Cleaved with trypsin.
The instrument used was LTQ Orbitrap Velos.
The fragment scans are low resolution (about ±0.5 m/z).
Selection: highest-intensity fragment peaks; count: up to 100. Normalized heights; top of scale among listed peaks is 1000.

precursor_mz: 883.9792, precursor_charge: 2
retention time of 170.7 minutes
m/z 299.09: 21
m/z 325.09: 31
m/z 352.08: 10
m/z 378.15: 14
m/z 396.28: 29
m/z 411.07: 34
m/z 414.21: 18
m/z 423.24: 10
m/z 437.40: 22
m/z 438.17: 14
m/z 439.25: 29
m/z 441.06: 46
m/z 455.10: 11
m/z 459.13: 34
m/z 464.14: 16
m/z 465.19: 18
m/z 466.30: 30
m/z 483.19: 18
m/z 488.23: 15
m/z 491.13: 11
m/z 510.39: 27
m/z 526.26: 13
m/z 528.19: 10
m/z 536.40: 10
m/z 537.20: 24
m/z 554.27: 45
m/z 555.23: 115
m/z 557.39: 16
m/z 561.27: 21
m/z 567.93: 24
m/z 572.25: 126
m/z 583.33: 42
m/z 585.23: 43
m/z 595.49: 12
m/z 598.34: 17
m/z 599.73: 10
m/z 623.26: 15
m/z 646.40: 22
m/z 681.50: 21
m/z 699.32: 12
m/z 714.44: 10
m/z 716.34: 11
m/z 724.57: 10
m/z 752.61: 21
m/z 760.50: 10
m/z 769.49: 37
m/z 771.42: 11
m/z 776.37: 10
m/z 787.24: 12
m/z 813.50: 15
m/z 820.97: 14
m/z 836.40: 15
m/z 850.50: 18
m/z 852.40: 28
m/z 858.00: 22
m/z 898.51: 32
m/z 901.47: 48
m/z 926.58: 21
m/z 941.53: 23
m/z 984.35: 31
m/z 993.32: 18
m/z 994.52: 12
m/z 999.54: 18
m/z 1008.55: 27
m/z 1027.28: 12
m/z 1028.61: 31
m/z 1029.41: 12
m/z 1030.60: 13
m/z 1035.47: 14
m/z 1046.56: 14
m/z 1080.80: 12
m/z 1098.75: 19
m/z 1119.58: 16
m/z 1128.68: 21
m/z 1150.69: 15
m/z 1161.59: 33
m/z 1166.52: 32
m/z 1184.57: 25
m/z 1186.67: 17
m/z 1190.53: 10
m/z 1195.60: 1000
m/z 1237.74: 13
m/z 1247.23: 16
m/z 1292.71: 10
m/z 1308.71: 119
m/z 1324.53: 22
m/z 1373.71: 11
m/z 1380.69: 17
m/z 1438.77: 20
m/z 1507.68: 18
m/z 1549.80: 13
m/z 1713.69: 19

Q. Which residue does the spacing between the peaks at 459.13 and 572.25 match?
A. A gap of 113.12 fits leucine or isoleucine (L/I), residue mass 113.08.

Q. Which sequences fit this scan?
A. DANSALPAEEWPLLLK [99%]

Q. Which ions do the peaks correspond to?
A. 1195.60 (y10), 572.25 (b6), 1308.71 (y11), 555.23 (b6-NH3), 441.06 (b5-H2O), 554.27 (b6-H2O), 583.33 (y5), 769.49 (y6), 459.13 (b5), 1166.52 (b11-H2O), 898.51 (y7), 852.40 (b9-NH3), 1184.57 (b11), 681.50 (y12-H2O++)

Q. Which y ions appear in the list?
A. y5, y6, y7, y10 and y11.

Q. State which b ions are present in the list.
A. b5, b6 and b11.